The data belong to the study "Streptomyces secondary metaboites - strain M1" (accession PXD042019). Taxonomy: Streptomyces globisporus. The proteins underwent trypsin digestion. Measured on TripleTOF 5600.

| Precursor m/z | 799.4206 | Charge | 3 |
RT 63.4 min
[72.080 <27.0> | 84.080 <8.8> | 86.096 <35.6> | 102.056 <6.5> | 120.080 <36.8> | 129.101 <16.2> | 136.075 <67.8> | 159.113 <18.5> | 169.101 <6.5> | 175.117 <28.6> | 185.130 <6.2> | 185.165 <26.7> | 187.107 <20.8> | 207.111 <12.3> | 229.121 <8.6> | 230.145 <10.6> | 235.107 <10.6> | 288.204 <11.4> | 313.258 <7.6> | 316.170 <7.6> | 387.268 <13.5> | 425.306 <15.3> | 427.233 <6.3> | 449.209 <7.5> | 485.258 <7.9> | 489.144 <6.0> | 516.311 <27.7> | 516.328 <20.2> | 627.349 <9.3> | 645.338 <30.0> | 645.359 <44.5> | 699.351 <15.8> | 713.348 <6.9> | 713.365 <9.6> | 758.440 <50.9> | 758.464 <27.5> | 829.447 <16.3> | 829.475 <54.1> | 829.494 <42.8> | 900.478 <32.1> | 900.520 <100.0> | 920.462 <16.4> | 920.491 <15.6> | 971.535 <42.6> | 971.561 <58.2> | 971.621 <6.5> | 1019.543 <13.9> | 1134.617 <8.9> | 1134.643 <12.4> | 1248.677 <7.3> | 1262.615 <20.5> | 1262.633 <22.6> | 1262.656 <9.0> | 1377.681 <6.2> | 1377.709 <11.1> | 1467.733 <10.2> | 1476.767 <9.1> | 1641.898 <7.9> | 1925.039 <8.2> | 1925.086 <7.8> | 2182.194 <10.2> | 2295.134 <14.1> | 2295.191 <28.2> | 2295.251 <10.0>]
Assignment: VSFDETKLVENYAAALEEVLR (high, 99%)
PTMs: none | Elemental formula: C107H170N26O36 | Theoretical neutral mass: 2395.2271 Da | Share of listed intensity explained: 60% | Bonds covered: 15 of 20 | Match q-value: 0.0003 | Measured neutral mass: 2395.240 Da
Interpreted peaks: imm. V (72.080) | imm. K-NH3 (84.080) | imm. L/I (86.096) | imm. E (102.056) | imm. F (120.080) | imm. Y (136.075) | a2+ (159.113) | y1+ (175.117) | internal-AL (185.130) | b2+ (187.107) | internal-SF-CO (207.111) | internal-SF (235.107) | y2+ (288.204) | b3-H2O+ (316.170) | y3+ (387.268) | b4+ (449.209) | y4+ (516.311) | y5-H2O+ (627.349) | y5+ (645.359) | b12++ (713.348) | y6+ (758.440) | y7+ (829.475) | y8+ (900.520) | b8+ (920.462) | y9+ (971.561) | b9+ (1019.543) | y10+ (1134.617) | y11+ (1248.677) | b11+ (1262.633) | y12+ (1377.709) | y13+ (1476.767)